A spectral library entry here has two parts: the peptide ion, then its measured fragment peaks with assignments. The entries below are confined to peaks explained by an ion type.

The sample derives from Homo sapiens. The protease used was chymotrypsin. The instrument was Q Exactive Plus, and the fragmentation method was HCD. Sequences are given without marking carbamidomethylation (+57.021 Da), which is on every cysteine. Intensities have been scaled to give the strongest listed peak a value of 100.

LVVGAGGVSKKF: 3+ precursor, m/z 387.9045
120.080 | 39 (imm F) / 129.065 | 13 (int GA) / 129.102 | 41 (int VG-CO) / 157.097 | 31 (int VG) / 166.086 | 23 (y(1)+) / 171.149 | 22 (int VV-CO) / 185.165 | 100 (a(2)+) / 199.144 | 9 (int VV) / 213.159 | 17 (b(2)+) / 216.134 | 27 (int SK)
294.180 | 14 (y(2)+) / 361.711 | 24 (y(7)++) / 397.231 | 31 (y(8)++) / 425.742 | 37 (y(9)++) / 475.276 | 30 (y(10)++) / 509.307 | 24 (y(4)+) / 722.417 | 27 (y(7)+) / 793.463 | 13 (y(8)+) / 850.470 | 31 (y(9)+)
Confidence: 99%